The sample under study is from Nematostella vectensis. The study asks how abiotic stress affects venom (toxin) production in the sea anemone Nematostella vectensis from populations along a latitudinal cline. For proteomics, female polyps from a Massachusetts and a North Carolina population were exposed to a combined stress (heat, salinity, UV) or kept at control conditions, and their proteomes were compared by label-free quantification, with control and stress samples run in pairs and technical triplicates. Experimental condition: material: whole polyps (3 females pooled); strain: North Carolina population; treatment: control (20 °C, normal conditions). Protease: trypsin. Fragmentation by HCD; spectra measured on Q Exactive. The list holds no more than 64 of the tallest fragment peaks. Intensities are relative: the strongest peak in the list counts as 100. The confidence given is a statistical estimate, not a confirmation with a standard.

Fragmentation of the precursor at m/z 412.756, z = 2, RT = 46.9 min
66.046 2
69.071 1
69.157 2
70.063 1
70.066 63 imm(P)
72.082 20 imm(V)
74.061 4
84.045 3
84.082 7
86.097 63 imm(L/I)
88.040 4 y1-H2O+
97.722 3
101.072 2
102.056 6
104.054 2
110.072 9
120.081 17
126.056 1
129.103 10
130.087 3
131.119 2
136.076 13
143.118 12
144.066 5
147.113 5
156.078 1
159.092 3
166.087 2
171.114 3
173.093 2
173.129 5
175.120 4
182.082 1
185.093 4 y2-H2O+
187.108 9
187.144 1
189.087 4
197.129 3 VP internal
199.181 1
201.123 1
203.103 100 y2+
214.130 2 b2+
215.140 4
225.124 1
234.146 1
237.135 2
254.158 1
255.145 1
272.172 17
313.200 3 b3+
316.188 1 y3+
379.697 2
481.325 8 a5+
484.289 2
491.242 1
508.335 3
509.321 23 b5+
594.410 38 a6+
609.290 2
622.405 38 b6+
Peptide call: GRVPVIPS, 80%; or anything else, 20%
Neutral mass: 823.497 Da